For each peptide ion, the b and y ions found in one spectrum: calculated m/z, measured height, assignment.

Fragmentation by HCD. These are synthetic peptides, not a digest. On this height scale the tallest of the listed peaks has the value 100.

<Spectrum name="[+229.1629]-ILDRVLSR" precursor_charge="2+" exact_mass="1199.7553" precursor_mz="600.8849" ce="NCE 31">
<mass>175.119 262.151 315.706 343.254 364.237 375.235 429.761 456.338 470.313 474.303 513.829 571.365 630.405 727.466 745.432 858.516 939.619 1026.651</mass>
<height>26 3 5 9 2 2 1 3 2 12 18 100 39 4 1 3 2 17</height>
<annotation>"y1" "y2" "y5^2+" "b1" "b4^2+" "y3" "y7^2+" "b2" "b6^2+" "y4" "b7^2+" "b3" "y5" "b4" "y6" "y7" "b6" "b7"</annotation>
</Spectrum>

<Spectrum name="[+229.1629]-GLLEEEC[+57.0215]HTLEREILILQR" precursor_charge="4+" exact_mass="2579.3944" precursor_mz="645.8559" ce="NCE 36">
<mass>175.119 287.192 303.178 400.276 416.262 507.635 513.360 520.832 529.346 560.979 566.289 599.292 603.993 609.303 642.402 646.998 649.816 684.693 690.021 692.420 706.358 722.387 727.716 755.514 760.082 760.949 770.879 771.445 802.768 840.964 884.556 900.488 905.486 913.451 969.993 1026.535 1034.528 1060.518 1083.077 1091.070</mass>
<height>29 6 6 41 19 19 52 13 22 17 5 7 5 15 94 15 7 11 1 100 2 3 1 8 1 66 4 45 1 40 7 38 21 4 19 9 10 17 3 3</height>
<annotation>"y1" "b1" "y2" "b2" "y3" "y12^3+" "b3" "y8^2+" "y4" "y13^3+" "b12^3+" "b8^2+" "y14^3+" "b13^3+" "b4" "b14^3+" "b9^2+" "b15^3+" "y16^3+" "y11^2+" "b10^2+" "b16^3+" "y17^3+" "y6" "b17^3+" "y12^2+" "b11^2+" "b5" "b18^3+" "y13^2+" "y7" "b6" "y14^2+" "b13^2+" "b14^2+" "b15^2+" "y16^2+" "b7" "b16^2+" "y17^2+"</annotation>
</Spectrum>

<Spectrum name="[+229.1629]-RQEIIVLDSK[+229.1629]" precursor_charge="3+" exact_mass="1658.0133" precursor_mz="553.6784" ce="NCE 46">
<mass>193.639 257.669 322.190 376.276 378.732 386.271 435.274 463.308 484.808 514.330 578.335 598.864 642.380 643.372 691.419 756.457 790.487 869.541 968.609 1196.720</mass>
<height>5 7 100 17 23 9 14 40 3 3 24 2 2 31 15 19 6 9 3 2</height>
<annotation>"b1^2+" "b2^2+" "b3^2+" "y1" "b4^2+" "b1" "b5^2+" "y2" "b6^2+" "b2" "y3" "b8^2+" "b9^2+" "b3" "y4" "b4" "y5" "b5" "b6" "b8"</annotation>
</Spectrum>